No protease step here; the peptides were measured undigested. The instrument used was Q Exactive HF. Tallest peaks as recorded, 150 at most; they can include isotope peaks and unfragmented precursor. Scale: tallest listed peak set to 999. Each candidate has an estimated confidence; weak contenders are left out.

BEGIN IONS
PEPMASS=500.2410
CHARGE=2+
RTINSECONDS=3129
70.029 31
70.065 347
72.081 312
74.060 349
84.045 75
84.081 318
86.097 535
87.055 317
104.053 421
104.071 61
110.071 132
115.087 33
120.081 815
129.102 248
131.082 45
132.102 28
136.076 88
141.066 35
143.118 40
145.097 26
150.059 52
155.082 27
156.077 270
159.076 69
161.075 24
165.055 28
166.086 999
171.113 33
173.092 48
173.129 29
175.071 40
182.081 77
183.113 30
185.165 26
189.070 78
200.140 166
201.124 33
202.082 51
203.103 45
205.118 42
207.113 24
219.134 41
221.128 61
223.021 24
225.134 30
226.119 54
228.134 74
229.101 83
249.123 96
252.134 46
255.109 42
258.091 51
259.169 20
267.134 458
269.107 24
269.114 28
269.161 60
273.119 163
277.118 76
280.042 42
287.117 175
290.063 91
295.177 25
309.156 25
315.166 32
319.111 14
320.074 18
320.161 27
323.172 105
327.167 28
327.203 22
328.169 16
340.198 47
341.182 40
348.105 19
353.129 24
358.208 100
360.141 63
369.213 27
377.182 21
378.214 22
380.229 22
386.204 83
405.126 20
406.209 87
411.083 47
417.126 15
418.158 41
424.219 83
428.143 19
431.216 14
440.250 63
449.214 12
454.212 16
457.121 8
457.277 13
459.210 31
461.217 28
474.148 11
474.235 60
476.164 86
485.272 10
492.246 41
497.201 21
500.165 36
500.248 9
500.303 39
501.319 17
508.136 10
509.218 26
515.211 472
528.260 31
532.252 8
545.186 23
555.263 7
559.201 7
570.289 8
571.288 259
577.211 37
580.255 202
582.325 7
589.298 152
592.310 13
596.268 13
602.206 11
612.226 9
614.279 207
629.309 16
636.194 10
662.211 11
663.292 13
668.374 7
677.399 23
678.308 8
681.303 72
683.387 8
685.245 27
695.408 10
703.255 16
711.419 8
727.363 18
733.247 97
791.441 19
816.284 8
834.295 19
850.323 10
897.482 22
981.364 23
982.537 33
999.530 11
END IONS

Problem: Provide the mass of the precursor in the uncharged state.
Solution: Neutral mass = 2 × (m/z − 1.00728) = 998.467 Da.

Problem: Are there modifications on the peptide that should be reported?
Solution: No, there is none to report.

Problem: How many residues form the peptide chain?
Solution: 9 amino acid residues.

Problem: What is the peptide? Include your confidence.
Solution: ASNIVPMMH
ID confidence: almost certain

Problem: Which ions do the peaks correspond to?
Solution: y1 +H at 156.077, y2 +M at 287.117, y3 +M at 418.158, y4 +P at 515.211, y5 +V at 614.279, y6 +I at 727.363, b2 +AS at 159.076, b3 +N at 273.119, b4 +I at 386.204, b5 +V at 485.272, b6 +P at 582.325, y2-H2O at 269.107, y4-H2O at 497.201, b2-H2O at 141.066, b3-H2O at 255.109, a2 at 131.082, a4 at 358.208, a5 at 457.277, internal-SNI at 315.166, internal-NIV at 327.203, internal-VPM at 328.169, internal-PMM at 360.141, internal-VPMM at 459.210, immonium P at 70.065, immonium V at 72.081, immonium L/I at 86.097, immonium N at 87.055, immonium M at 104.053, immonium H at 110.071

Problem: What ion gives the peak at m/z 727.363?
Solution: At m/z 727.363 the ion is y6, which denotes the last 6 residues (IVPMMH), charge 1+.

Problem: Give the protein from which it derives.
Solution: Muscleblind-like protein 3 (MBNL3, Q9NUK0, Homo sapiens), residues 316 to 324.

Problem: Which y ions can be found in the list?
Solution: y1, y2, y3, y4, y5 and y6.